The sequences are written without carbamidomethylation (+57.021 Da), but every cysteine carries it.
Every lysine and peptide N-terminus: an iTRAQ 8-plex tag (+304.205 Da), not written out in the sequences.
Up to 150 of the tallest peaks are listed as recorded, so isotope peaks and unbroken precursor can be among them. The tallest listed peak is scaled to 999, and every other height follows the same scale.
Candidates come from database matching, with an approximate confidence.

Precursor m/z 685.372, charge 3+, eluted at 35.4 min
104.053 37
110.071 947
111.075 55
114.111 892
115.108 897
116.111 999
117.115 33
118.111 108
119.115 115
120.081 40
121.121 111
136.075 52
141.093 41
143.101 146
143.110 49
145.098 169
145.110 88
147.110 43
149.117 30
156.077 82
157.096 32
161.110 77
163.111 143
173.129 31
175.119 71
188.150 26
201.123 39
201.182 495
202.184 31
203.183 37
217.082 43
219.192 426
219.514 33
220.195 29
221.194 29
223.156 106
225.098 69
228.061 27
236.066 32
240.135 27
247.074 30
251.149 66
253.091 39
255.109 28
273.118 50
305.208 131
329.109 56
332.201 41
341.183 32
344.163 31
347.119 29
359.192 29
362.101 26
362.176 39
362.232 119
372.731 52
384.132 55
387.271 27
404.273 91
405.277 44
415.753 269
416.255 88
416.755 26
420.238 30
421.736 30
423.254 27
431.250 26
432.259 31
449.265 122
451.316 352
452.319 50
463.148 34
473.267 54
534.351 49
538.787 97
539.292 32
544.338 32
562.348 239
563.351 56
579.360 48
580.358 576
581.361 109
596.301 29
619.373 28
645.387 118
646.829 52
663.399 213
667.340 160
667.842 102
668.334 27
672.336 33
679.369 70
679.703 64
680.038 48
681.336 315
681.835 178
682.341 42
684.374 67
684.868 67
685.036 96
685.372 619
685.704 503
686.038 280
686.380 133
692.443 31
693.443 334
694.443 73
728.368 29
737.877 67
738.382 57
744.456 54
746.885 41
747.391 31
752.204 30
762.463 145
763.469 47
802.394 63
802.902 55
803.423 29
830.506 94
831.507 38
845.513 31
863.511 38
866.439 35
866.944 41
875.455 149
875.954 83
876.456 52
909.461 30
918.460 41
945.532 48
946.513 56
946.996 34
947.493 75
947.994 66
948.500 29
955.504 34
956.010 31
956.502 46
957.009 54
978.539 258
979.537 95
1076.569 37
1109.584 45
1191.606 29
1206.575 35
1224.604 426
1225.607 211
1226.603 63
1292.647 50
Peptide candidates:
  GSLTVTDMDHIEK: 99%
Modifications: only the fixed ones
Molecular formula: C74[13C]14H148N22[15N]2O29S
Calculated mass: 2053.0975 Da
Bond coverage: 12 of 12
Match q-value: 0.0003
Source protein: E1 ubiquitin-activating enzyme (C7M84_001539, A0A3R7QI84)
Precursor neutral mass: 2053.094 Da
Order not fixed by the main ion series: none
Matched peaks:
m/z 116.11: reporter ion
m/z 110.07: imm H
m/z 115.11: reporter ion
m/z 114.11: reporter ion
m/z 685.37: p+++
m/z 580.36: y2
m/z 685.70: p+++ isotope
m/z 1224.60: b9
m/z 451.32: y1
m/z 693.44: y3
m/z 681.34: b10++
m/z 686.04: p+++ 2nd isotope
m/z 415.75: y4++
m/z 978.54: b7
m/z 562.35: b3
m/z 663.40: b4
m/z 1225.61: b9 isotope
m/z 681.84: b10++ isotope
m/z 762.46: b5
m/z 449.27: b2
m/z 362.23: b1
m/z 645.39: b4-H2O
m/z 119.12: reporter ion
m/z 121.12: reporter ion
m/z 581.36: y2 isotope
m/z 118.11: reporter ion
m/z 223.16: internal HI-CO
m/z 538.79: y6++
m/z 979.54: b7 isotope
m/z 830.51: y4
m/z 416.26: y4++ isotope
m/z 694.44: y3 isotope
m/z 679.37: p-H2O+++
m/z 225.10: internal DH-CO
m/z 737.88: b11++
m/z 251.15: internal HI
m/z 679.70: p-H2O+++ isotope
m/z 1226.60: b9 2nd isotope
m/z 802.39: b12++
m/z 738.38: b11++ isotope
m/z 563.35: b3 isotope
m/z 384.13: internal MDH
m/z 111.08: imm H isotope
m/z 802.90: b12++ isotope
m/z 744.46: b5-H2O
m/z 473.27: y5++
m/z 646.83: y8++
m/z 1292.65: y8
m/z 452.32: y1 isotope
m/z 534.35: a3
m/z 680.04: p-H2O+++ 2nd isotope
m/z 945.53: y5
m/z 763.47: b5 isotope
m/z 1109.58: b8
m/z 217.08: internal TD
m/z 682.34: b10++ 2nd isotope
m/z 746.89: y10++
m/z 253.09: internal DH
m/z 201.12: internal SL
m/z 863.51: b6
m/z 831.51: y4 isotope
m/z 1076.57: y6
m/z 104.05: imm M
m/z 463.15: internal TDMD
m/z 672.34: b10-H2O++
m/z 117.12: reporter ion
m/z 544.34: b3-H2O
m/z 539.29: y6++ isotope
m/z 173.13: internal SL-CO
m/z 747.39: y10++ isotope
m/z 247.07: internal DM
m/z 1191.61: y7
m/z 803.42: y11++
m/z 596.30: y7++
m/z 416.76: y4++ 2nd isotope
m/z 431.25: b2-H2O
m/z 362.10: internal DMD

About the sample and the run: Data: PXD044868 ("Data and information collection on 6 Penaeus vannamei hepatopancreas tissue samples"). The biological source of the sample is Penaeus vannamei. Sample details: material: hepatopancreas; treatment: white spot syndrome virus infection; time: 12 h post infection. Proteins were digested with trypsin. Recorded on Q Exactive HF.